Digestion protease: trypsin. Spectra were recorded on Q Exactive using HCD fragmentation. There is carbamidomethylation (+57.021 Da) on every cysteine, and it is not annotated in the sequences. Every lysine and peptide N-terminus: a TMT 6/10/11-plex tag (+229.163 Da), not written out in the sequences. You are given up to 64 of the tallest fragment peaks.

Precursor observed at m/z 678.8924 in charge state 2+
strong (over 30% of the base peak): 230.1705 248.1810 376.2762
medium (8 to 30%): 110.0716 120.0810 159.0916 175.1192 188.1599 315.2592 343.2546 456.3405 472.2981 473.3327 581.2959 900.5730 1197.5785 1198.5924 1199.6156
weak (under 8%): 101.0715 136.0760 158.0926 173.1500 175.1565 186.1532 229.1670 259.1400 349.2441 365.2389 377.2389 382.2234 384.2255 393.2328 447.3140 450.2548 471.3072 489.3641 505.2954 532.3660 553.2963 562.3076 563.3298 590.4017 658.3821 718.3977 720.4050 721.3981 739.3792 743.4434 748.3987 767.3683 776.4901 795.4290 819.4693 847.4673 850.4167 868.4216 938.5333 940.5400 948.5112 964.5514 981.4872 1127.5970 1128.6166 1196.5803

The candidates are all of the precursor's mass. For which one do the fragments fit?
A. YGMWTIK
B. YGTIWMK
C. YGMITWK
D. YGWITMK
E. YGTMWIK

Answer: A, YGMWTIK.

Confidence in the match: 99%
Interpreted peaks: imm. Y (136.0760), imm. W (159.0916), whole tag (230.1705), a1 (365.2389), y1 (376.2762), b1 (393.2328), b2 (450.2548), y2 (489.3641), a3 (553.2963), b3 (581.2959), y3 (590.4017), a4 (739.3792), b4 (767.3683), y4 (776.4901), b5-H2O (850.4167), b5 (868.4216), y6 (964.5514), b6 (981.4872)